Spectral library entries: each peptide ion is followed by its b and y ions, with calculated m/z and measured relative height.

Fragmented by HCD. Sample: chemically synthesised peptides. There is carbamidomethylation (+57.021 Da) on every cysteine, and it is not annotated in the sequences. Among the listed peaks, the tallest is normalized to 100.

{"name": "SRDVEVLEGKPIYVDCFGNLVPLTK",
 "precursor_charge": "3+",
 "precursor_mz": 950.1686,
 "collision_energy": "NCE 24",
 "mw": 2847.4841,
 "peaks": [[147.113, 7, "y1"], [248.160, 10, "y2"], [361.245, 2, "y3"], [458.297, 100, "y4"], [557.299, 4, "b10^2"], [557.366, 7, "y5"], [587.278, 7, "b5"], [662.367, 9, "b12^2"], [686.347, 13, "b6"], [743.899, 7, "b13^2"], [793.433, 14, "b14^2"], [799.431, 14, "b7"], [841.514, 9, "y8"], [850.946, 16, "b15^2"], [868.458, 17, "y15^2"], [928.473, 29, "b8"], [930.962, 2, "b16^2"], [985.495, 13, "b9"], [988.583, 5, "y9"], [1004.496, 5, "b17^2"], [1025.537, 3, "y18^2"], [1033.007, 4, "b18^2"], [1082.080, 3, "y19^2"], [1090.028, 4, "b19^2"], [1113.590, 23, "b10"], [1131.614, 3, "y20^2"], [1146.570, 23, "b20^2"], [1148.613, 10, "y10"], [1196.104, 67, "b21^2"], [1245.669, 2, "y22^2"], [1263.640, 14, "y11"], [1301.173, 4, "b23^2"], [1351.697, 4, "b24^2"], [1362.709, 8, "y12"], [1486.790, 2, "b13"], [1525.772, 8, "y13"], [1735.909, 10, "y15"]]}

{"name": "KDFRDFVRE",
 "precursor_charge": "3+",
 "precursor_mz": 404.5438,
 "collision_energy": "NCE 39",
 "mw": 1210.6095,
 "peaks": [[148.060, 9, "y1"], [244.129, 3, "b2"], [304.162, 12, "y2"], [391.198, 4, "b3"], [403.230, 13, "y3"], [411.217, 14, "y6^2"], [454.735, 3, "b7^2"], [484.751, 100, "y7^2"], [542.265, 41, "y8^2"], [550.298, 29, "y4"], [665.325, 42, "y5"]]}

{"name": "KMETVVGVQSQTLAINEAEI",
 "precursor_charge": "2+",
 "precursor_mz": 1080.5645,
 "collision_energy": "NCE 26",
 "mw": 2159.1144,
 "peaks": [[261.145, 9, "y2"], [332.182, 22, "y3"], [461.224, 16, "y4"], [490.233, 11, "b4"], [575.267, 26, "y5"], [589.301, 42, "b5"], [688.351, 100, "y6"], [745.391, 21, "b7"], [759.388, 15, "y7"], [793.435, 16, "b15^2"], [844.460, 90, "b8"], [850.456, 13, "b16^2"], [914.977, 80, "b17^2"], [950.496, 17, "b18^2"], [972.518, 46, "b9"], [973.520, 12, "y9"], [1015.017, 16, "b19^2"], [1187.609, 22, "b11"], [1401.741, 24, "b13"], [1472.759, 27, "y14"], [1585.862, 32, "b15"]]}

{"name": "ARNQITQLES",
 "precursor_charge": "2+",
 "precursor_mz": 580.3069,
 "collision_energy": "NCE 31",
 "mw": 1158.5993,
 "peaks": [[228.146, 4, "b2"], [292.169, 5, "b5^2"], [342.188, 6, "b3"], [342.693, 13, "b6^2"], [348.177, 6, "y3"], [406.722, 10, "b7^2"], [470.247, 36, "b4"], [476.235, 5, "y4"], [577.283, 3, "y5"], [583.331, 100, "b5"], [684.379, 62, "b6"], [812.437, 75, "b7"]]}

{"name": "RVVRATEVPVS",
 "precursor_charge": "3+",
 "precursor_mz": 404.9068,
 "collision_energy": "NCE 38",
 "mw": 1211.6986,
 "peaks": [[106.050, 13, "y1"], [256.177, 2, "b2"], [342.219, 4, "b6^2"], [406.741, 100, "b7^2"], [456.275, 16, "b8^2"], [504.801, 6, "b9^2"], [812.474, 1, "b7"]]}

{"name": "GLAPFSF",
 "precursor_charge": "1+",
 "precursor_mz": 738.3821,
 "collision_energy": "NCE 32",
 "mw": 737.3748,
 "peaks": [[166.086, 3, "y1"], [171.113, 16, "b2"], [242.150, 9, "b3"], [253.118, 22, "y2"], [339.203, 6, "b4"], [400.187, 18, "y3"], [486.271, 3, "b5"], [497.239, 100, "y4"], [568.277, 18, "y5"], [573.303, 3, "b6"]]}

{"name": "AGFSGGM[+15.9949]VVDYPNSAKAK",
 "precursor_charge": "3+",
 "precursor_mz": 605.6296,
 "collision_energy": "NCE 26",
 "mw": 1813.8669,
 "peaks": [[129.066, 7, "b2"], [147.113, 2, "y1"], [218.150, 4, "y2"], [276.134, 13, "b3"], [346.245, 3, "y3"], [358.208, 19, "y7^2"], [363.166, 8, "b4"], [417.282, 2, "y4"], [420.188, 3, "b5"], [439.740, 11, "y8^2"], [497.254, 4, "y9^2"], [504.314, 4, "y5"], [546.788, 5, "y10^2"], [596.322, 3, "y11^2"], [618.357, 5, "y6"], [624.245, 3, "b7"], [669.840, 5, "y12^2"], [698.350, 11, "y13^2"], [715.410, 34, "y7"], [723.313, 5, "b8"], [726.861, 58, "y14^2"], [770.377, 100, "y15^2"], [822.381, 2, "b9"], [834.888, 2, "b17^2"], [843.911, 17, "y16^2"], [872.422, 21, "y17^2"], [878.473, 15, "y8"], [937.408, 7, "b10"], [993.500, 22, "y9"], [1092.568, 12, "y10"], [1100.472, 2, "b11"], [1191.637, 4, "y11"]]}

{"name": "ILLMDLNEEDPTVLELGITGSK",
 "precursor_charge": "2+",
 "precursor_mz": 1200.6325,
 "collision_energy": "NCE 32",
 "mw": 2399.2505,
 "peaks": [[147.113, 2, "y1"], [227.175, 100, "b2"], [234.145, 7, "y2"], [291.166, 17, "y3"], [340.259, 52, "b3"], [392.214, 49, "y4"], [471.300, 2, "b4"], [505.298, 12, "y5"], [562.320, 66, "y6"], [586.327, 36, "b5"], [675.404, 45, "y7"], [699.411, 7, "b6"], [804.446, 39, "y8"], [813.454, 2, "b7"], [917.530, 55, "y9"], [942.496, 10, "b8"], [1016.599, 11, "y10"], [1071.539, 2, "b9"], [1117.646, 5, "y11"], [1186.566, 6, "b10"], [1214.699, 92, "y12"], [1329.726, 29, "y13"], [1458.769, 16, "y14"], [1587.811, 9, "y15"], [1701.854, 11, "y16"], [1814.938, 2, "y17"]]}

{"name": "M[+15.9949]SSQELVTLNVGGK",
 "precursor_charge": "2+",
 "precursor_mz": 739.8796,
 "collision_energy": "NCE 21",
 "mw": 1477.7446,
 "peaks": [[147.113, 20, "y1"], [235.075, 39, "b2"], [261.156, 52, "y3"], [360.224, 15, "y4"], [474.267, 35, "y5"], [579.208, 28, "b5"], [587.351, 25, "y6"], [688.399, 100, "y7"], [692.292, 22, "b6"], [787.467, 40, "y8"], [791.360, 38, "b7"], [892.408, 13, "b8"], [900.551, 44, "y9"], [1029.594, 41, "y10"], [1157.652, 27, "y11"], [1218.604, 15, "b11"], [1244.684, 18, "y12"], [1331.717, 12, "y13"]]}

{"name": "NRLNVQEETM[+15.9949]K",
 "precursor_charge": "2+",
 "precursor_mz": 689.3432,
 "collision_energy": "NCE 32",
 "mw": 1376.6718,
 "peaks": [[147.113, 43, "y1"], [271.151, 14, "b2"], [294.148, 44, "y2"], [363.206, 5, "b6^2"], [384.235, 7, "b3"], [395.196, 42, "y3"], [427.728, 10, "b7^2"], [492.249, 13, "b8^2"], [498.278, 17, "b4"], [524.238, 16, "y4"], [542.773, 16, "b9^2"], [597.347, 46, "b5"], [653.281, 12, "y5"], [725.405, 65, "b6"], [781.340, 13, "y6"], [854.448, 64, "b7"], [880.408, 3, "y7"], [983.490, 100, "b8"], [994.451, 5, "y8"], [1084.538, 57, "b9"], [1107.535, 6, "y9"], [1231.574, 24, "b10"]]}

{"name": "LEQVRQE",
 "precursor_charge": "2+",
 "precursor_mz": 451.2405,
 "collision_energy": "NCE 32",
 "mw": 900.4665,
 "peaks": [[148.060, 3, "y1"], [243.134, 18, "b2"], [276.119, 3, "y2"], [371.193, 4, "b3"], [432.220, 20, "y3"], [531.289, 27, "y4"], [626.362, 3, "b5"], [659.347, 100, "y5"], [788.390, 53, "y6"]]}

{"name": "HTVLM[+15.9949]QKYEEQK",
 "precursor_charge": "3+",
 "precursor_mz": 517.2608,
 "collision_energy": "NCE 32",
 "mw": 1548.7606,
 "peaks": [[147.113, 44, "y1"], [239.114, 66, "b2"], [275.171, 35, "y2"], [299.655, 12, "b5^2"], [338.182, 23, "b3"], [348.664, 1, "y5^2"], [404.214, 19, "y3"], [412.711, 7, "y6^2"], [427.731, 1, "b7^2"], [451.266, 58, "b4"], [476.740, 1, "y7^2"], [509.263, 12, "b8^2"], [533.257, 30, "y4"], [550.258, 20, "y8^2"], [573.784, 15, "b9^2"], [598.302, 34, "b5"], [606.800, 34, "y9^2"], [638.306, 21, "b10^2"], [656.334, 26, "y10^2"], [696.320, 100, "y5"], [702.335, 10, "b11^2"], [706.858, 43, "y11^2"], [726.360, 28, "b6"], [824.415, 32, "y6"], [854.455, 5, "b7"], [952.473, 12, "y7"], [1099.509, 6, "y8"], [1212.593, 6, "y9"]]}